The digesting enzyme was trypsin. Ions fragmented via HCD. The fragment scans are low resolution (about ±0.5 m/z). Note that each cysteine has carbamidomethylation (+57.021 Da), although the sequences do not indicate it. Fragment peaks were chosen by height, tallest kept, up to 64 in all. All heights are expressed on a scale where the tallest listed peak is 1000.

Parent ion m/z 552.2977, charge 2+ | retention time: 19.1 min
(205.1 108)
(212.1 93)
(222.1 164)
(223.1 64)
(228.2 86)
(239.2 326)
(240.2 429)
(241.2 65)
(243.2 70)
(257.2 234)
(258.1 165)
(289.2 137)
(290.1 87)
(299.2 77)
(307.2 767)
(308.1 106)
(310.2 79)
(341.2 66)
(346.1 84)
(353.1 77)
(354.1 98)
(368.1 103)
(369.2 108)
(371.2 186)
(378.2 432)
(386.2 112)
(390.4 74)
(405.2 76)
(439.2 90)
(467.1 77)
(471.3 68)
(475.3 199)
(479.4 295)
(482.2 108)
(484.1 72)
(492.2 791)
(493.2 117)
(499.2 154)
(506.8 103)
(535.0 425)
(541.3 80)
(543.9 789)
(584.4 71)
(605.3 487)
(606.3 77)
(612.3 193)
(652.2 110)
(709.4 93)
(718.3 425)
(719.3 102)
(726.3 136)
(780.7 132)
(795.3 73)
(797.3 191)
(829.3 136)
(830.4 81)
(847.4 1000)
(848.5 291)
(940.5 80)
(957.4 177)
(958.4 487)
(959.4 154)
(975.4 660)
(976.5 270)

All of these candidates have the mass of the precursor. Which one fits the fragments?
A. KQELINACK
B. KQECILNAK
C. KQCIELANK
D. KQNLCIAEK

Chosen: A (KQELINACK). Matching b and y ions: 15 for A, 8 for B, 6 for C and 8 for D.

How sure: 99%
Fragment annotation: 847.4 y7 | 492.2 y4 | 307.2 y2 | 975.4 y8 | 605.3 y5 | 958.4 y8-NH3 | 378.2 y3 | 718.3 y6 | 479.4 b8 2+ or y8-H2O 2+ | 848.5 y7 13C | 976.5 y8 13C | 257.2 b2 | 612.3 b5 | 797.3 b7 | 957.4 b8 | 959.4 y8-NH3 13C | 499.2 b4 | 289.2 y2-H2O | 726.3 b6 | 829.3 y7-H2O | 493.2 y4 13C | 386.2 b3 | 369.2 b3-NH3 | 482.2 b4-NH3 | 368.1 b3-H2O | 719.3 y6 13C | 709.4 b6-NH3 | 940.5 b8-NH3 | 606.3 y5 13C | 584.4 a5 | 471.3 a4